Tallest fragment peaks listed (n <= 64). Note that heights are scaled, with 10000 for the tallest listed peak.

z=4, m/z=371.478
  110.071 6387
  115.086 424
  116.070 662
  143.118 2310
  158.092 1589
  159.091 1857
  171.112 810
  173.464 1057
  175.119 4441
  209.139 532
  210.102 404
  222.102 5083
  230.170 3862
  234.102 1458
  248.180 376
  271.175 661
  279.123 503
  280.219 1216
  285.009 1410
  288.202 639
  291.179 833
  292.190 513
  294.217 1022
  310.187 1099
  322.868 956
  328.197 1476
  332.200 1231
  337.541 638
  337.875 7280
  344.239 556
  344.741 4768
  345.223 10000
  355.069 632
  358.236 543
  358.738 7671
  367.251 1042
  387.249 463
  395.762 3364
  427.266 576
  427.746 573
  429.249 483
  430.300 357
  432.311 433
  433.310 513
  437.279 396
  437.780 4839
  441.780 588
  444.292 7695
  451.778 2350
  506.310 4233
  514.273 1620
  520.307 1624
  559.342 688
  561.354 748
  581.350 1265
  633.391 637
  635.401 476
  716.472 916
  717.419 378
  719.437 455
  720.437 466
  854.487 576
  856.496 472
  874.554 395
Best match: [TMT6plex]-K[TMT6plex]EWHVGIR
Confidence: confident, 99%
Chemical formula: C63[13C]8H113N17[15N]2O15 | Calculated monoisotopic mass: 1481.8873 Da | Bonds covered: 7 of 7 | Protein: Glycylpeptide N-tetradecanoyltransferase (CTHT_0018070, G0S2Q3) | Residues: 262-269 | Precursor neutral mass: 1481.883 Da
Fragment assignments: 110.071 is imm. H, 143.118 is GI-CO internal, 158.092 is y_1-NH3, 159.091 is imm. W, 171.112 is GI internal, 175.119 is y_1, 230.170 is cleaved tag, 271.175 is y_2-NH3, 288.202 is y_2, 291.179 is y_5++, 294.217 is b_1++, 328.197 is y_3-NH3, 345.223 is y_3, 358.738 is b_2++, 427.266 is y_4-NH3, 444.292 is y_4, 451.778 is b_3++, 520.307 is b_4++, 581.350 is y_5, 716.472 is b_2, 874.554 is a_3

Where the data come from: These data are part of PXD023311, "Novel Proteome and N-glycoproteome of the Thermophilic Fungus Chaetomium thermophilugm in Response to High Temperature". Species sampled: Thermochaetoides thermophila. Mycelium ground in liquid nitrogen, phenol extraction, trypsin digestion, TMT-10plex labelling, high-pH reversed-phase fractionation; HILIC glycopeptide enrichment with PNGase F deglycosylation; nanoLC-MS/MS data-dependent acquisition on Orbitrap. The sample: strain: CGMCC 3.17990; material: mycelium; medium: CCM medium; time: 3 days growth; temperature: 30, 50 and 55 °C mixed in one TMT set; fraction: 4. Enzyme used for proteolysis: trypsin. Precursors were fragmented using HCD; instrument: Q Exactive Plus.